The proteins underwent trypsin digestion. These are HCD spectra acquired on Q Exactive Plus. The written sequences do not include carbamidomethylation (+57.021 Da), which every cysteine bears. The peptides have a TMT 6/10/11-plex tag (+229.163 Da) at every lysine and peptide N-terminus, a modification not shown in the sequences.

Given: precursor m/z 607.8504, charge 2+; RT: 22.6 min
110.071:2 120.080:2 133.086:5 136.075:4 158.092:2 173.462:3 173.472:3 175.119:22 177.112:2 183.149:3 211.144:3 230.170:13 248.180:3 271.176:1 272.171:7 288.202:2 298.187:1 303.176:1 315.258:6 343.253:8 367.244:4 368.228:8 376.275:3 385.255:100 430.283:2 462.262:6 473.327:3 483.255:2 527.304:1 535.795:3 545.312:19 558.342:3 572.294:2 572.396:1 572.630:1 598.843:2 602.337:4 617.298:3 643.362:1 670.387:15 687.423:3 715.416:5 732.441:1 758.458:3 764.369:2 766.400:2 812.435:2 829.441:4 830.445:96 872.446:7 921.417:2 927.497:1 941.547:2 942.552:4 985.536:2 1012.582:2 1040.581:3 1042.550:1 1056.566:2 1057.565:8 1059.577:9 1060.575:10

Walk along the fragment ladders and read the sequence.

A precursor at m/z 607.8504 with charge 2+ means a neutral mass of 1213.686 Da.

Start at 19.018 (water plus a proton) and follow the y series from the C-terminus:
y1 175.119: +156.101 = R
y2 288.202: +113.083 = L/I
y3 385.255: +97.053 = P
y(n) 670.387: +285.132 = a gap consistent with E + R, or V + W
y(n) 872.446: +202.059 = a gap consistent with A + M, or D + S
MH+ - last y ion: 342.25 = L/I with the terminal +229.16

b series, N-terminal end first, starting from the mass of a proton (1.007):
b1 343.253: +342.246 = L/I with the terminal +229.16
b2 430.283: +87.030 = S
b3 545.312: +115.029 = D
b4 602.337: +57.025 = G
b5 715.416: +113.079 = L/I
b6 830.445: +115.029 = D
b7 927.497: +97.052 = P
b8 1040.581: +113.084 = L/I
What is left from the last b ion to MH+ less water: 156.10 = R

Peptide matched to the spectrum: ISDGLDPLR, computed mass 1213.687 Da. Caveat: nothing in these steps tells L from I.

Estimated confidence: very high
Annotated peaks: 175.12 y1, 288.20 y2, 385.26 y3, 670.39 y6, 872.45 y8, 343.25 b1, 430.28 b2, 545.31 b3, 602.34 b4, 715.42 b5, 830.45 b6, 927.50 b7, 1040.58 b8, 158.09 y1-NH3, 271.18 y2-NH3, 367.24 y3-H2O, 368.23 y3-NH3, 483.26 y4-NH3, 527.30 b3-H2O, 812.44 b6-H2O, 315.26 a1, 687.42 a5, 1012.58 a8, 598.84 precursor-H2O++, 183.15 int PL-CO, 211.14 int PL, 230.17 cleaved tag